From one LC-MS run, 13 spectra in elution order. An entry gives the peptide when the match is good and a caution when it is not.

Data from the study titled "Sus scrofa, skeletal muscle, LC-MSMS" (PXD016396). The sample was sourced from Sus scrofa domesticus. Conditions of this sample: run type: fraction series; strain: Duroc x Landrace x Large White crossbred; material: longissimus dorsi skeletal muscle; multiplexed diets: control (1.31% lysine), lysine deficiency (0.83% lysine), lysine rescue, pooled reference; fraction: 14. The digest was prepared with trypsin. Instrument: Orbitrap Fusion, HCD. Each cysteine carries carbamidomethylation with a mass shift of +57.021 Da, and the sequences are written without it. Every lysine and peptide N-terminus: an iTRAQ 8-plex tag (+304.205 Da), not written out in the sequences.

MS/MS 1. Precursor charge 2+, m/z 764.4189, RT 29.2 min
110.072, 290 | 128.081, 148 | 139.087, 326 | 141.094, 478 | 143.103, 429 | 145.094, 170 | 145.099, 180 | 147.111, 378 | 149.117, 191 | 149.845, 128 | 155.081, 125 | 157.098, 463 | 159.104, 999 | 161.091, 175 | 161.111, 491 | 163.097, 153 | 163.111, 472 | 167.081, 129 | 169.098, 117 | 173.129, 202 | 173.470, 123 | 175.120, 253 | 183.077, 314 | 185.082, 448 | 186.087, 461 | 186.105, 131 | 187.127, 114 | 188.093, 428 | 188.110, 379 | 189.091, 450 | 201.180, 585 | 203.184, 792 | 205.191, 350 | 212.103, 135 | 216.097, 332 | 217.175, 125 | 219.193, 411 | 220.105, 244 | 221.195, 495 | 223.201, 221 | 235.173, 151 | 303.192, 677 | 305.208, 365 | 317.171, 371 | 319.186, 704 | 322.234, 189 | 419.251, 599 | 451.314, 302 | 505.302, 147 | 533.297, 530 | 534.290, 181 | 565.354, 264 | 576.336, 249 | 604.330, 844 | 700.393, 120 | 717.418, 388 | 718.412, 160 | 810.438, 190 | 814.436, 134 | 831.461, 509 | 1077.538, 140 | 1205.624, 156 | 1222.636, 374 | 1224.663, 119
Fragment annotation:
| m/z | ion |
|---|---|
| 451.314 | y(1) |
| 565.354 | y(2) |
| 810.438 | y(4) |
| 419.251 | b(1) |
| 533.297 | b(2) |
| 604.330 | b(3) |
| 717.418 | b(4) |
| 831.461 | b(5) |
| 700.393 | b(4)-NH3 |
| 814.436 | b(5)-NH3 |
| 505.302 | a(2) |
| 576.336 | a(3) |
| 305.208 | intact tag |
Peptide call: NNAINMNK selected as M+1 [unlikely, 35%] / another sequence or form [likely, 65%]

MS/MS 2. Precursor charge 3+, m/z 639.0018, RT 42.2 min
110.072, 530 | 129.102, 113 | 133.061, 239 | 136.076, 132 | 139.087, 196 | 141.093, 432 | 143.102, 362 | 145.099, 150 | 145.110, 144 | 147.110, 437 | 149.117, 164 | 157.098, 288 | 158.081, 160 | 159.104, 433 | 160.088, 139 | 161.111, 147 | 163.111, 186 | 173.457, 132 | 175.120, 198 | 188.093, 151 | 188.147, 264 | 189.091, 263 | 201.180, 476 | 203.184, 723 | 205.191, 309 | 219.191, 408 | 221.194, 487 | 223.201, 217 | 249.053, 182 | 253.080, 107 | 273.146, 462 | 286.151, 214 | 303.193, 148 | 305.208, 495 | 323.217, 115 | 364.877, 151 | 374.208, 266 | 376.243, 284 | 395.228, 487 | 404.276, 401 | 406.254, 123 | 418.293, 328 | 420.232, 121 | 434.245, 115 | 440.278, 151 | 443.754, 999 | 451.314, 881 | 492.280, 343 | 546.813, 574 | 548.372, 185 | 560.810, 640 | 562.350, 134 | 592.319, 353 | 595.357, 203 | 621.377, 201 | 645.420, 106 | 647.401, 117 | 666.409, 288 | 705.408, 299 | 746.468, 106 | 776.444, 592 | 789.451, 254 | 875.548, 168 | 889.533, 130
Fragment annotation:
| m/z | ion |
|---|---|
| 133.061 | y(1) |
| 789.451 | b(4) |
| 395.228 | b(4)²⁺ |
| 443.754 | b(5)²⁺ |
| 492.280 | b(6)²⁺ |
| 560.810 | b(7)²⁺ |
| 110.072 | imm(H) |
Peptide call: RQEAPPHIFSISDN [possible, 40%] / another sequence or form [possible, 60%]

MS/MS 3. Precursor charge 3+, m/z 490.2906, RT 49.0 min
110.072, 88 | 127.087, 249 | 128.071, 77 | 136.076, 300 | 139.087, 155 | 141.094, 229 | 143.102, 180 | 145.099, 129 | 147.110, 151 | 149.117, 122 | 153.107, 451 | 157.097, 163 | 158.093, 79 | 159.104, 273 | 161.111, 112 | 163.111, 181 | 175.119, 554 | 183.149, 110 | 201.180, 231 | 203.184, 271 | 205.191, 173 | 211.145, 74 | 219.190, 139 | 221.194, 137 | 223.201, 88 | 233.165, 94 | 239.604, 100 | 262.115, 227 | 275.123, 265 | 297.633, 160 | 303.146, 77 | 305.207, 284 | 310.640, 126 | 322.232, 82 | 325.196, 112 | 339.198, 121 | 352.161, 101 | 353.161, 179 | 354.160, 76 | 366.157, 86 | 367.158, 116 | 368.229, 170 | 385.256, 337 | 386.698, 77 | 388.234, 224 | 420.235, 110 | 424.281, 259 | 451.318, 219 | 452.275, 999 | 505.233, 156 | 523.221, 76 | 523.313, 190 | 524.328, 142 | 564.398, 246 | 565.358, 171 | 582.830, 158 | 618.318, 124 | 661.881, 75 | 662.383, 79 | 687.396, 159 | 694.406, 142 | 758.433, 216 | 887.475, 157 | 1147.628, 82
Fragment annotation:
| m/z | ion |
|---|---|
| 175.119 | y(1) |
| 385.256 | y(3) |
| 388.234 | y(6)²⁺ |
| 452.275 | b(1) |
| 565.358 | b(2) |
| 694.406 | b(3) |
| 158.093 | y(1)-NH3 |
| 368.229 | y(3)-NH3 |
| 524.328 | y(4)-NH3 |
| 687.396 | y(5)-NH3 |
| 758.433 | y(6)-NH3 |
| 887.475 | y(7)-NH3 |
| 582.830 | b(7)-NH3²⁺ |
| 424.281 | a(1) |
| 136.076 | imm(Y) |
Peptide call: FLEAYRPIR [confident, 98%]
Specificity: one end was not made by the enzyme

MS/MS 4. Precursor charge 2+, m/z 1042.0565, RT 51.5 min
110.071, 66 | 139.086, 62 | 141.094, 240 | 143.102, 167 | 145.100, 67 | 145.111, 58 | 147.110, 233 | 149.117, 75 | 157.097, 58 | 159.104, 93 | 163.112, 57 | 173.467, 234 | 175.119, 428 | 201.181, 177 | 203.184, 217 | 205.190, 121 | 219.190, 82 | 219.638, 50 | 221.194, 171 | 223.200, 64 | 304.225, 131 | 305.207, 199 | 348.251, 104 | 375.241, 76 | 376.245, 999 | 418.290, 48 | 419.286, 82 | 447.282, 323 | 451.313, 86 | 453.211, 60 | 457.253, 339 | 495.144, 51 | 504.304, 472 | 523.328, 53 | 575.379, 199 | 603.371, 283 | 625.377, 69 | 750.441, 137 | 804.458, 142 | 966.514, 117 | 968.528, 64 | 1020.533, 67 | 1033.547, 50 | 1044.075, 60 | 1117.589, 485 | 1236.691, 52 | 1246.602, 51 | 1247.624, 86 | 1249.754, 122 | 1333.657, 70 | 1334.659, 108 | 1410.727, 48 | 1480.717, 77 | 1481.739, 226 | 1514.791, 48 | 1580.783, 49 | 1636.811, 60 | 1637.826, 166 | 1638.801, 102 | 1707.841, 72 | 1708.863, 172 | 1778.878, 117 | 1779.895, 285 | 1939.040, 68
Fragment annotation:
| m/z | ion |
|---|---|
| 175.119 | y(1) |
| 375.241 | y(3) |
| 804.458 | y(8) |
| 1020.533 | y(10) |
| 1117.589 | y(11) |
| 1333.657 | y(13) |
| 1480.717 | y(14) |
| 1636.811 | y(16) |
| 1707.841 | y(17) |
| 376.245 | b(1) |
| 447.282 | b(2) |
| 504.304 | b(3) |
| 603.371 | b(4) |
| 750.441 | b(5) |
| 966.514 | b(7) |
| 1708.863 | b(15) |
| 348.251 | a(1) |
| 419.286 | a(2) |
| 575.379 | a(4) |
| 1033.547 | prec-NH3²⁺ |
| 157.097 | internal GV |
| 1334.659 | y(13) isotope |
Peptide call: AAGVFSEPSESTGAITVR [confident, 99%]
Specificity: one end was not made by the enzyme

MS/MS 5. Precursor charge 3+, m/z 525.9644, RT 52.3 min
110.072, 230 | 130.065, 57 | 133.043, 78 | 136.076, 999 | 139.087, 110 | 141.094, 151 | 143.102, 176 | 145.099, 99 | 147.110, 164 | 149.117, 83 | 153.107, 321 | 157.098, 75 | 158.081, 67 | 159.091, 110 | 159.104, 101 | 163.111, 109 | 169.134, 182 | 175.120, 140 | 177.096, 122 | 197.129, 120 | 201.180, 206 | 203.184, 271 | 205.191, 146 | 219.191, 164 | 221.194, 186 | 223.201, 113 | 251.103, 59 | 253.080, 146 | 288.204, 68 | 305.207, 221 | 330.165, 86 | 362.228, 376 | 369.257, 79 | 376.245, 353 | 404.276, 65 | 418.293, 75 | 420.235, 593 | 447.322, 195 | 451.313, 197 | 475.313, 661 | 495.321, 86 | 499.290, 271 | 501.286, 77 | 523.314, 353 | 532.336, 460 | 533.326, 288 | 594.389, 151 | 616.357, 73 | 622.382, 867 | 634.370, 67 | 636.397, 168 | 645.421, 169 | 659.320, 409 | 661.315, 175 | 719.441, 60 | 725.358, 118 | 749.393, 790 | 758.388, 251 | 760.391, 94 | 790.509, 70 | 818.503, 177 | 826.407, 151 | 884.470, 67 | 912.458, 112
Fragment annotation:
| m/z | ion |
|---|---|
| 175.120 | y(1) |
| 725.358 | y(6) |
| 826.407 | y(7) |
| 376.245 | b(1) |
| 523.314 | b(2) |
| 636.397 | b(3) |
| 495.321 | a(2) |
| 136.076 | imm(Y) |
Peptide call: AFIITGQTYTR selected as M+1 [likely, 65%] / another sequence or form [unlikely, 35%]

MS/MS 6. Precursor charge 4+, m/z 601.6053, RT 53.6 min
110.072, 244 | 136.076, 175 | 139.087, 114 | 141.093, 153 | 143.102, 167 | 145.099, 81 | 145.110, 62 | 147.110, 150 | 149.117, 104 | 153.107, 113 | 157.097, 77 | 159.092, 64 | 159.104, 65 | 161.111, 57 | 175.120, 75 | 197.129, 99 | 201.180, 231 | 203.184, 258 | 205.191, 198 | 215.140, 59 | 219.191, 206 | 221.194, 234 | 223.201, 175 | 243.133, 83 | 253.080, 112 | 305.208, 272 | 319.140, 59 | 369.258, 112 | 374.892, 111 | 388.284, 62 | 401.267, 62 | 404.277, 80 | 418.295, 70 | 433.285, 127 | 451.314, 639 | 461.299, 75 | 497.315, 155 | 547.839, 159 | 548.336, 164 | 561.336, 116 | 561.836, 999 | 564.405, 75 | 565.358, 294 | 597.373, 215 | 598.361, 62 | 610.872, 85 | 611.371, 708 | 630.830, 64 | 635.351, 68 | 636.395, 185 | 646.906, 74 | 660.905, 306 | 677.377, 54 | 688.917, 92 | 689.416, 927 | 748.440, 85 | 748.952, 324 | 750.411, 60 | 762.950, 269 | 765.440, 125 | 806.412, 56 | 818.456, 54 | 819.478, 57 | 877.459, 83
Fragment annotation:
| m/z | ion |
|---|---|
| 451.314 | y(1) |
| 565.358 | y(2) |
| 636.395 | y(3) |
| 765.440 | y(4) |
| 369.258 | b(1)²⁺ |
| 433.285 | b(2)²⁺ |
| 497.315 | b(3)²⁺ |
| 561.836 | b(4)²⁺ |
| 611.371 | b(5)²⁺ |
| 660.905 | b(6)²⁺ |
| 689.416 | b(7)²⁺ |
| 762.950 | b(8)²⁺ |
| 548.336 | y(2)-NH3 |
| 157.097 | internal VG |
| 215.140 | internal LE-CO |
| 243.133 | internal LE |
Peptide call: KQQEVVGFLEANK selected as M+1 [confident, 99%]

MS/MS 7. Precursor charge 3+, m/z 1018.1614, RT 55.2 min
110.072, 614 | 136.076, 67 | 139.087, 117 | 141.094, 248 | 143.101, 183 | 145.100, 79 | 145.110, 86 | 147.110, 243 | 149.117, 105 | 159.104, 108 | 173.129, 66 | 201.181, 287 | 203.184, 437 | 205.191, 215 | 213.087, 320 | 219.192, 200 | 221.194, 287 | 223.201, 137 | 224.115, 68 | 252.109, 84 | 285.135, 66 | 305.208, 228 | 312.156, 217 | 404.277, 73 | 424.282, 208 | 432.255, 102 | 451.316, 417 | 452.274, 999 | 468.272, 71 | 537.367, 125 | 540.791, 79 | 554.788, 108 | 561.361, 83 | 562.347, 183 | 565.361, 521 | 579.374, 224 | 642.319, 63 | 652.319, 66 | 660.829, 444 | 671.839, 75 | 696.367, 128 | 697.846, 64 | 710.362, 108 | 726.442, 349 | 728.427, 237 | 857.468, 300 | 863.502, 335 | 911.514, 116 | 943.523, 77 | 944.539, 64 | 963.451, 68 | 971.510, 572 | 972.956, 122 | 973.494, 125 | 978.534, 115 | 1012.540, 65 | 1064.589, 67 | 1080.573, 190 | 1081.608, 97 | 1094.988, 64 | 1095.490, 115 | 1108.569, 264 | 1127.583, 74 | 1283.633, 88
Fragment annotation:
| m/z | ion |
|---|---|
| 451.316 | y(1) |
| 579.374 | y(2) |
| 726.442 | y(3) |
| 863.502 | y(4) |
| 432.255 | y(4)²⁺ |
| 978.534 | y(5) |
| 1283.633 | y(8) |
| 642.319 | y(8)²⁺ |
| 452.274 | b(1) |
| 565.361 | b(2) |
| 728.427 | b(3) |
| 857.468 | b(4) |
| 971.510 | b(5) |
| 1108.569 | b(6) |
| 554.788 | b(6)²⁺ |
| 660.829 | b(8)²⁺ |
| 710.362 | b(9)²⁺ |
| 1094.988 | b(16)²⁺ |
| 561.361 | y(2)-H2O |
| 562.347 | y(2)-NH3 |
| 652.319 | b(8)-NH3²⁺ |
| 963.451 | b(14)-NH3²⁺ |
| 424.282 | a(1) |
| 537.367 | a(2) |
| 1080.573 | a(6) |
| 213.087 | internal PD |
| 224.115 | internal NH-CO |
| 252.109 | internal NH |
| 285.135 | internal HF |
| 312.156 | internal PDV |
| 110.072 | imm(H) |
| 136.076 | imm(Y) |
| 1095.490 | b(16)²⁺ isotope |
Peptide call: FIYENHPDVFSDSSMDHFQK selected as M+1 [confident, 99%]

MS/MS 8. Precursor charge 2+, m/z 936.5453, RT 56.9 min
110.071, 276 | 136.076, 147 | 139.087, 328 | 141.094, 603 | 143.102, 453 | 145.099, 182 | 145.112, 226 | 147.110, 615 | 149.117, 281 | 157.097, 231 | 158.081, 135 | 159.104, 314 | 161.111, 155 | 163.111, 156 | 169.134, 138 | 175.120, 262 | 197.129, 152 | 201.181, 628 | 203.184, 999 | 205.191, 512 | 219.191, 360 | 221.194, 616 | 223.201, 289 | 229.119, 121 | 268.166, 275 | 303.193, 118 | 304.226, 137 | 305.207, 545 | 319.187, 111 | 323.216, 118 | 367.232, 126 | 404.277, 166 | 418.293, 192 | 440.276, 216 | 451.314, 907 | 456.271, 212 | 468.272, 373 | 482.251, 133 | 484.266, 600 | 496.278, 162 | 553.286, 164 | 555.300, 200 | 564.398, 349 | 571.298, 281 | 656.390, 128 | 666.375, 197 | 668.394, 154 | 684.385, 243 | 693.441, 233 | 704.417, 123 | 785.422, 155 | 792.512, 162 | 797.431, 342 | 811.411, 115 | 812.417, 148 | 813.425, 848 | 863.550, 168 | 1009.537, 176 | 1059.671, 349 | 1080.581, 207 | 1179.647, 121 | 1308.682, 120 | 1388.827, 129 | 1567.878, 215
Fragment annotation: no ion series assigned
Peptide call: no reliable match

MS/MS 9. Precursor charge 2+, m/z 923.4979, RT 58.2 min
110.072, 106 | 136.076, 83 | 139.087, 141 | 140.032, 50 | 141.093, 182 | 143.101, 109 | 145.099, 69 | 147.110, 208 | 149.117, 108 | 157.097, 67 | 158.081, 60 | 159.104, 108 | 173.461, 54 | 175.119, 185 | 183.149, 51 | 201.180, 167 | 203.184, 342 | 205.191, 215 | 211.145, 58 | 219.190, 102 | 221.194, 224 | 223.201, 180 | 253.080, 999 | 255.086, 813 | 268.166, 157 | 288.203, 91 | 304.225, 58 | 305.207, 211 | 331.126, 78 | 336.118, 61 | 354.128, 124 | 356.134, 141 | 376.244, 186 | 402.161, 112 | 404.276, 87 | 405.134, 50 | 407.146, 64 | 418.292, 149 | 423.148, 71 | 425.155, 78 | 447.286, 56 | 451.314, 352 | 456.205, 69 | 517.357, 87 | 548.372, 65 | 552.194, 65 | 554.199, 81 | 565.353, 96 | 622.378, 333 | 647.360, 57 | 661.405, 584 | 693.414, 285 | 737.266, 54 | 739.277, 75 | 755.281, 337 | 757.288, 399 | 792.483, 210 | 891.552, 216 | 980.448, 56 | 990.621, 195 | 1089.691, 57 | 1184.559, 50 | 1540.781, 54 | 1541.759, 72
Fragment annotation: no ion series assigned
Peptide call: none found

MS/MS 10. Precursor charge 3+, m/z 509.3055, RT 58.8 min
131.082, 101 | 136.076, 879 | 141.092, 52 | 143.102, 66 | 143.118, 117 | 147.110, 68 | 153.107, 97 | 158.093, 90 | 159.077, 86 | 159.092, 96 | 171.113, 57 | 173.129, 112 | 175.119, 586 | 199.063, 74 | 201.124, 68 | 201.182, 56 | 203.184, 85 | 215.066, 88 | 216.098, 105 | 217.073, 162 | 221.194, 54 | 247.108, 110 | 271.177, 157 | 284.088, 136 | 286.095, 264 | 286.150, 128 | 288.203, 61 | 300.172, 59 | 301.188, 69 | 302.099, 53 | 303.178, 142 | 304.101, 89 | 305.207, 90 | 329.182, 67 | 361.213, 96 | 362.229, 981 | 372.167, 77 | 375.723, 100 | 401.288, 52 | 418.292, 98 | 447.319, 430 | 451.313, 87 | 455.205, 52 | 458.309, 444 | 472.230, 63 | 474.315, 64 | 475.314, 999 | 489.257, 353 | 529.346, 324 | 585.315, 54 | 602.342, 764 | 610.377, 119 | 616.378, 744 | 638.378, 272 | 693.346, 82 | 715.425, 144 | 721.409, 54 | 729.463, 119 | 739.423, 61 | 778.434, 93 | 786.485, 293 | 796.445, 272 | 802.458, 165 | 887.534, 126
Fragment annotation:
| m/z | ion |
|---|---|
| 175.119 | y(1) |
| 288.203 | y(2) |
| 401.288 | y(3) |
| 458.309 | y(4) |
| 529.346 | y(5) |
| 616.378 | y(6) |
| 729.463 | y(7) |
| 786.485 | y(8) |
| 887.534 | y(9) |
| 475.314 | b(2) |
| 638.378 | b(3) |
| 739.423 | b(4) |
| 796.445 | b(5) |
| 158.093 | y(1)-NH3 |
| 271.177 | y(2)-NH3 |
| 778.434 | b(5)-H2O |
| 447.319 | a(2) |
| 131.082 | internal TG-CO |
| 143.118 | internal GL-CO |
| 159.077 | internal TG |
| 171.113 | internal GL |
| 173.129 | internal LS-CO |
| 201.124 | internal LS |
| 216.098 | internal SAG |
| 329.182 | internal GLSA |
| 136.076 | imm(Y) |
Peptide call: GIYTGLSAGLLR selected as M+1 [confident, 99%]

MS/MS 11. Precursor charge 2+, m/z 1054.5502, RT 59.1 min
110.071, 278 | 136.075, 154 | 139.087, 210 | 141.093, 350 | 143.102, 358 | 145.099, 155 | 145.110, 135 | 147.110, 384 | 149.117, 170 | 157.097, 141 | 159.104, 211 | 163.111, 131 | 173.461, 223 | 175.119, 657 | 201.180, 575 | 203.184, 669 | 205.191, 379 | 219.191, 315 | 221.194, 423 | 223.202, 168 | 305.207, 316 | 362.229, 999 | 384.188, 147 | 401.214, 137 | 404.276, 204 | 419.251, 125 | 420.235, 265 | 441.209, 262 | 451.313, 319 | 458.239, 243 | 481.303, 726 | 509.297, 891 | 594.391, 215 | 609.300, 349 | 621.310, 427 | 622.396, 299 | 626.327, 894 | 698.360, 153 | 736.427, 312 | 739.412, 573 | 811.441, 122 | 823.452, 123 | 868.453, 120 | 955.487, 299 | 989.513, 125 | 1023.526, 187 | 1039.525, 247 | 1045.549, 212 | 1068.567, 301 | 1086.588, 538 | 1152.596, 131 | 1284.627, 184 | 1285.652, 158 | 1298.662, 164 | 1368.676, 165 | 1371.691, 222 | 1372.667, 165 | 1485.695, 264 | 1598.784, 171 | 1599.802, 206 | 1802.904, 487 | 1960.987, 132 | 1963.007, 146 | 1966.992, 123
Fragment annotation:
| m/z | ion |
|---|---|
| 175.119 | y(1) |
| 401.214 | y(3) |
| 458.239 | y(4) |
| 626.327 | y(6) |
| 739.412 | y(7) |
| 868.453 | y(8) |
| 955.487 | y(9) |
| 1068.567 | y(10) |
| 1284.627 | y(12) |
| 1371.691 | y(13) |
| 1485.695 | y(14) |
| 1598.784 | y(15) |
| 362.229 | b(1) |
| 509.297 | b(2) |
| 622.396 | b(3) |
| 736.427 | b(4) |
| 823.452 | b(5) |
| 1039.525 | b(7) |
| 1368.676 | b(10) |
| 384.188 | y(3)-NH3 |
| 441.209 | y(4)-NH3 |
| 609.300 | y(6)-NH3 |
| 481.303 | a(2) |
| 594.391 | a(3) |
| 1045.549 | prec-NH3²⁺ |
Peptide call: GFLNSSELSELPAGPER selected as M+1 [confident, 99%]

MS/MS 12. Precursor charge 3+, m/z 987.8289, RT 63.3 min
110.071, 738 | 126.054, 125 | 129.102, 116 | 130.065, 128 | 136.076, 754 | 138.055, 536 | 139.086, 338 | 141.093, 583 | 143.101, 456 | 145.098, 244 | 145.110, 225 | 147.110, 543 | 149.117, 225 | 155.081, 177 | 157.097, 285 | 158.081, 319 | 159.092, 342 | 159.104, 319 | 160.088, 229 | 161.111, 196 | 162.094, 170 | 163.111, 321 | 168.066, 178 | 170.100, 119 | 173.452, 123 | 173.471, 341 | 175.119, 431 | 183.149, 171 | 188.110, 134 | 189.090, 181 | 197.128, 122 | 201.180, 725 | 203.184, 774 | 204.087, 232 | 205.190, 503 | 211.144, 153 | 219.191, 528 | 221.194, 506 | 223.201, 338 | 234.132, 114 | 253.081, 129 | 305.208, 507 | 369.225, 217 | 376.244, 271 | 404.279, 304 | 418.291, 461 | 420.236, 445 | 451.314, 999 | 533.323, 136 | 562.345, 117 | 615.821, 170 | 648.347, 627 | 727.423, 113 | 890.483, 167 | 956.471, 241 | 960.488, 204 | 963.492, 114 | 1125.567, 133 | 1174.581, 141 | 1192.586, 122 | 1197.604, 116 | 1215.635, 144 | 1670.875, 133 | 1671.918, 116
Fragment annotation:
| m/z | ion |
|---|---|
| 451.314 | y(1) |
| 727.423 | y(3) |
| 890.483 | y(4) |
| 420.236 | b(1) |
| 533.323 | b(2) |
| 648.347 | b(3) |
| 960.488 | b(6) |
| 562.345 | y(2)-H2O |
| 136.076 | imm(Y) |
| 305.208 | intact tag |
Peptide call: DLDPTNMTYMTNQAAVYFEK selected as M+1 [likely, 80%] / DLDPTNMTYMTN[Deamidated]QAAVYFEK [unlikely, 5%]
Deamidation and a 13C precursor both add about 1 Da.

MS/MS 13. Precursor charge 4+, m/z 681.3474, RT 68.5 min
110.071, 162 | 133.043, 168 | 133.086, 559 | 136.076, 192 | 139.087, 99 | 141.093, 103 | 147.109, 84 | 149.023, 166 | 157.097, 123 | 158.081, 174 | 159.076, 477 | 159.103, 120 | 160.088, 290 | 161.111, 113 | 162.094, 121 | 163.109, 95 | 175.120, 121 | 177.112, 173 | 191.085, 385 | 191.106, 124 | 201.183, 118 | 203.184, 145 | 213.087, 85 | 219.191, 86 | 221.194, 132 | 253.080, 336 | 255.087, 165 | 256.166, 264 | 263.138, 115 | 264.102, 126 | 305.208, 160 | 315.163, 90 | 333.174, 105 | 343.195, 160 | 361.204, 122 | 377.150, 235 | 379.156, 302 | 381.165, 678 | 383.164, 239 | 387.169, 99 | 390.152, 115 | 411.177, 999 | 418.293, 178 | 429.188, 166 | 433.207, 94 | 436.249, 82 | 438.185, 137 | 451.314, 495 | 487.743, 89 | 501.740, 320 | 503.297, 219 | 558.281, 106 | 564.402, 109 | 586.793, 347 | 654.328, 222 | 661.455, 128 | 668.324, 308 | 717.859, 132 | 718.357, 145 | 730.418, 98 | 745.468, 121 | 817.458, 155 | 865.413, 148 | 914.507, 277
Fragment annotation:
| m/z | ion |
|---|---|
| 175.120 | y(1) |
| 503.297 | y(5) |
| 730.418 | y(7) |
| 817.458 | y(8) |
| 914.507 | y(9) |
| 436.249 | b(1) |
| 865.413 | b(4) |
| 501.740 | b(5)²⁺ |
| 558.281 | b(6)²⁺ |
| 586.793 | b(7)²⁺ |
| 668.324 | b(8)²⁺ |
| 717.859 | b(9)²⁺ |
| 718.357 | b(3)-H2O |
| 315.163 | internal SNL |
| 110.071 | imm(H) |
| 133.043 | imm(C(cam)) |
| 136.076 | imm(Y) |
Peptide call: MWNEHLGYVLTCPSNLGTGLR [confident, 99%]
Specificity: one end was not made by the enzyme